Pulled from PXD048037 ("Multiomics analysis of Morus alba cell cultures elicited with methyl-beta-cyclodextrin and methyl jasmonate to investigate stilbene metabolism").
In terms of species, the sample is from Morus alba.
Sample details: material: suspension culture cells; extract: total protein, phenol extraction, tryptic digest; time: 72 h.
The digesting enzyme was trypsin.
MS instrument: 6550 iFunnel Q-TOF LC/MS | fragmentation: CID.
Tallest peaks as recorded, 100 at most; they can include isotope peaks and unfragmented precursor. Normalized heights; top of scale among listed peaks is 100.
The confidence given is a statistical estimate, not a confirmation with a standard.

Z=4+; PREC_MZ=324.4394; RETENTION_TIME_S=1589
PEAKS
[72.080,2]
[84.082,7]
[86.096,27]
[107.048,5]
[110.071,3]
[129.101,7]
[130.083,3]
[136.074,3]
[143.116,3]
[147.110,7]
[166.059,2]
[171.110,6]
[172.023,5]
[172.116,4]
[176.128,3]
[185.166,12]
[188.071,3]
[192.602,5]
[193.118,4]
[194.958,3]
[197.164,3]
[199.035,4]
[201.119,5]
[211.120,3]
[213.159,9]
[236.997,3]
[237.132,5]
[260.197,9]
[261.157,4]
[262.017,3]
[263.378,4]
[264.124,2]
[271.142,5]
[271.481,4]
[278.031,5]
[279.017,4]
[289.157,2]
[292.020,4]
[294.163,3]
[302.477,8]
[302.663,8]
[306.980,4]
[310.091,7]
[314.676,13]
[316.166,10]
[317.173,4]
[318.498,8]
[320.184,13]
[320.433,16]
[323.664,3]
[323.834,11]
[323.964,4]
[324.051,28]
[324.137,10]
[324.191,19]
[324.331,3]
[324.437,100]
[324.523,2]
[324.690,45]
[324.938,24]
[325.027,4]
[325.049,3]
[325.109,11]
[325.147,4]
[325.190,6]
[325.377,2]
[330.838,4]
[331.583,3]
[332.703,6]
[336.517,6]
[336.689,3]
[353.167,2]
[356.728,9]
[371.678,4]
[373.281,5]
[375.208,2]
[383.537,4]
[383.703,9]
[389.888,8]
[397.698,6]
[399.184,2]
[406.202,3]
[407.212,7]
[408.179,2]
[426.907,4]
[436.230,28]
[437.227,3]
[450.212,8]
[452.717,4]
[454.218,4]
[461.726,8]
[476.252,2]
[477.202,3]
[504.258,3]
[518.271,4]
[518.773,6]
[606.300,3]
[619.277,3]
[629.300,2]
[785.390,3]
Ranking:
- HKLDHYQILK (probable, 90%)
Molecular formula: C60H95N17O15
Calculated monoisotopic mass: 1293.7194 Da
Precursor error: +7.0 ppm
Intensity explained: 42%
Bonds covered: 5 of 9
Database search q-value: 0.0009
Measured neutral mass: 1293.728 Da
Order taken from the database: H1-H5
Peak identities: 84.082 is imm K-NH3; 86.096 is imm L/I; 110.071 is imm H; 129.101 is y1-H2O; 136.074 is imm Y; 147.110 is y1; 260.197 is y2; 316.166 is b5^2; 320.184 is prec-NH3^4; 320.433 is prec-NH3^4 13C; 324.437 is prec^4; 324.690 is prec^4 13C; 324.938 is prec^4 13C2; 332.703 is y5^2; 373.281 is y3; 383.537 is b9^3; 397.698 is b6^2; 452.717 is b7-H2O^2; 461.726 is b7^2; 476.252 is b4-H2O; 518.271 is b8^2